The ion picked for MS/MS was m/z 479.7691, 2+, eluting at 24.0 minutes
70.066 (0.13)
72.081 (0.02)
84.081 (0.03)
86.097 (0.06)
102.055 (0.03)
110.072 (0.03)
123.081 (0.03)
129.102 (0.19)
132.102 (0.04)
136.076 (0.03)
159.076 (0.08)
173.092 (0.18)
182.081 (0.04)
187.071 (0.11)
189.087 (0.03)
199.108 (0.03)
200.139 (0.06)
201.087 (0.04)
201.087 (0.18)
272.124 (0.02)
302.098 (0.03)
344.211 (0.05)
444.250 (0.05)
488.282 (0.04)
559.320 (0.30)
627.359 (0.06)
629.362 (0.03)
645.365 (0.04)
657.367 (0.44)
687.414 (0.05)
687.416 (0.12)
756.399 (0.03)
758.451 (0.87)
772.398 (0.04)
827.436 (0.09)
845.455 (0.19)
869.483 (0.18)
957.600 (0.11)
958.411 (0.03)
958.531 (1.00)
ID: AEAKARAEI (99%)
Calculated mass: 957.5243 Da
Precursor error: -0.7 ppm
Intensity explained: 66%
Backbone bonds with an ion: 7 of 8
Taxon: Homo sapiens
Annotated peaks:
y1 132.10
y4 488.28
y5 559.32
y6 687.42
y6++ 344.21
y7 758.45
y8++ 444.25
b2 201.09
b3 272.12
b6 627.36
b8 827.44
y8-H2O 869.48
a2 173.09
p 958.53
int AK 200.14
K-NH3 immonium 84.08
L/I immonium 86.10
E immonium 102.06

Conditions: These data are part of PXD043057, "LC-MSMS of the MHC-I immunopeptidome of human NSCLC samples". The specimen is from Homo sapiens. Sample details: material: lung tumor tissue; clinical group: non-small cell lung carcinoma; extract: MHC class I immunoprecipitation (W6/32), eluted peptides. No enzymatic digestion preceded the measurement of these peptides. Acquired on orbitrap.